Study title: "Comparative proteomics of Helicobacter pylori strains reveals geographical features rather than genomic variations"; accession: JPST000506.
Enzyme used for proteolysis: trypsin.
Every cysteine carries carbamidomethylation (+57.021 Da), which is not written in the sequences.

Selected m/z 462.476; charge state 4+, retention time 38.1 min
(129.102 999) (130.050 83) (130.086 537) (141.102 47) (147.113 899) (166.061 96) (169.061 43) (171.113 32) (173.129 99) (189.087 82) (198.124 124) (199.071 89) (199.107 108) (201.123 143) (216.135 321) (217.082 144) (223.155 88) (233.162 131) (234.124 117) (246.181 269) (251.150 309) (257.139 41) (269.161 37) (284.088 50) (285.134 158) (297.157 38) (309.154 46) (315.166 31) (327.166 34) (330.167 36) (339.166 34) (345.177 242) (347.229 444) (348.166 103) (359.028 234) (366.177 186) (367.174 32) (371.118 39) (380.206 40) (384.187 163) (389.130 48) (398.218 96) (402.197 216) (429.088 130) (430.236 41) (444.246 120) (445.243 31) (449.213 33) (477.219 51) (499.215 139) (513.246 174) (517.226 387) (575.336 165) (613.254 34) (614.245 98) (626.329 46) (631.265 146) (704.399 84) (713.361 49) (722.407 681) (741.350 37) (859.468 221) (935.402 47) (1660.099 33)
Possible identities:
  KSEGDNEDLHFLDTVK (confidence 99%)
Molecular formula: C79H123N21O30 | Explained intensity: 83% | Protein match: Fumarate reductase flavoprotein subunit (frdA, O06913) | Location: 60-75 | Species: Helicobacter pylori | Precursor neutral mass: 1845.875 Da | Stretches of unproven order: K1-S2, E7-L9, L12-D13
Peak labels: 129.102 = y1-H2O+, 130.086 = y1-NH3+, 147.113 = y1+, 173.129 = int TV-CO, 189.087 = int SE-CO, 198.124 = b2-H2O+, 199.071 = int SE-H2O, 199.107 = b2-NH3+, 201.123 = int TV, 216.135 = b2+, 217.082 = int SE, 223.155 = int LH-CO, 246.181 = y2+, 251.150 = int LH, 257.139 = int HF-CO, 285.134 = int HF, 327.166 = b3-H2O+, 330.167 = int LDT, 345.177 = b3+, 347.229 = y3+, 366.177 = int DLH, 384.187 = b4-H2O+, 389.130 = int SEGD, 398.218 = int LHF, 402.197 = b4+, 430.236 = y7++, 444.246 = y4-H2O+, 499.215 = b5-H2O+, 513.246 = int DLHF, 517.226 = b5+, 575.336 = y5+, 613.254 = b6-H2O+, 614.245 = b6-NH3+, 631.265 = b6+, 704.399 = y6-H2O+, 722.407 = y6+, 859.468 = y7+